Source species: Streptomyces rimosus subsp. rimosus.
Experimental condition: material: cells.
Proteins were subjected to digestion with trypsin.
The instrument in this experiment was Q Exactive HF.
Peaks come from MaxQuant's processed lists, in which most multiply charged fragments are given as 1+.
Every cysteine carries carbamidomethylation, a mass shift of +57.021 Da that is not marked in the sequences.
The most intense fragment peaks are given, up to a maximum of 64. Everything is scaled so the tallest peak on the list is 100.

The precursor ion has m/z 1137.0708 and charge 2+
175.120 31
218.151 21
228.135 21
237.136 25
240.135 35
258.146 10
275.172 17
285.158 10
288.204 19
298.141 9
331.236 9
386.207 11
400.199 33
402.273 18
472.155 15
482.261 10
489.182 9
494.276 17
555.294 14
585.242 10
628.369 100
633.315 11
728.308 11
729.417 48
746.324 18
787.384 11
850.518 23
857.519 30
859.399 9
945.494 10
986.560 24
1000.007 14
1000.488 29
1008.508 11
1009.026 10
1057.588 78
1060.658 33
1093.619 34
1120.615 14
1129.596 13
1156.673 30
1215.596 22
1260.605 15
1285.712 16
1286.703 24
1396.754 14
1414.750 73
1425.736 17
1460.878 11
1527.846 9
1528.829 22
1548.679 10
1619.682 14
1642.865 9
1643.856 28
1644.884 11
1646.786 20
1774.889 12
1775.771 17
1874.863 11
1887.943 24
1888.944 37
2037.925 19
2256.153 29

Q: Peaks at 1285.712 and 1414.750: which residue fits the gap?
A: A difference of 129.038 is observed; it matches glutamate (E), residue mass 129.043.

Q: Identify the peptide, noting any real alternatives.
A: ASVQGGMDIEEVAEKTPEALAK (99%)

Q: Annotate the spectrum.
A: y2 = 218.151, int(VQ) = 228.135, b3-H2O = 240.135, b3 = 258.146, int(VQG) = 285.158, int(PEA) = 298.141, y3 = 331.236, b4 = 386.207, y4 = 402.273, int(PEALA) = 482.261, y6 = 628.369, b8-H2O = 728.308, y7 = 729.417, b8 = 746.324, y8 = 857.519, b9 = 859.399, y9 = 986.560, y19-NH3^2 = 1000.007, y19^2 = 1008.508, y10 = 1057.588, y11 = 1156.673, y12 = 1285.712, y13-H2O = 1396.754, y13 = 1414.750, y14 = 1527.846, y15 = 1642.865, y18 = 1887.943, y18 13C = 1888.944

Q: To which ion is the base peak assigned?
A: m/z 628.369 corresponds to y6, i.e. the last 6 residues (PEALAK), charge 1+.

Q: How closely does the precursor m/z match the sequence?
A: The calculated m/z equals 1137.0701; accordingly, the error equals +0.6 ppm.